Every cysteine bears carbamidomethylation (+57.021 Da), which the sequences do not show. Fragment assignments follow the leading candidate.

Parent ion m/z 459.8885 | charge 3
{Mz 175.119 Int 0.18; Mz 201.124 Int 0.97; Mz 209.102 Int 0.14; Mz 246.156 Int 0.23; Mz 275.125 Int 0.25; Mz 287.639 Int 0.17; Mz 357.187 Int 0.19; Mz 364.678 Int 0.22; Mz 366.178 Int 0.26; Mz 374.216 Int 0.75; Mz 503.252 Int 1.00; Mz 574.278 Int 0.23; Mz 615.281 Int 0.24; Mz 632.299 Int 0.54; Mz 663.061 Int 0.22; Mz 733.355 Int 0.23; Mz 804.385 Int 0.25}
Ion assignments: y1 = 175.12, a2 = 201.12, HA internal = 209.10, y2 = 246.16, HH internal = 275.13, b5(2+) = 287.64, y3-17 = 357.19, b7-18(2+) = 364.68, b3 = 366.18, y3 = 374.22, y4 = 503.25, b5 = 574.28, y5-17 = 615.28, y5 = 632.30, y6 = 733.36, y7 = 804.39
Possible sequences:
- DIHHAATEEQAR	0.99
Formula: C56H88N20O21 | Calculated monoisotopic mass: 1376.6433 Da | Precursor error: +0.3 ppm | Protein: GTPase HflX (hflX, Q5LRP5) | Position in protein: 291-302 | Neutral mass: 1376.644 Da | Stretches of unproven order: D1-H3, H4-A5

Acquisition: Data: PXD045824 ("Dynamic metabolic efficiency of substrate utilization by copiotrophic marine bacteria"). Species in the dataset: Alteromonas macleodii and Ruegeria pomeroyi DSS-3. Sample conditions: strain: DSS-3; material: cells; medium: acetate. The proteins were cleaved with trypsin. Acquired on Orbitrap Fusion.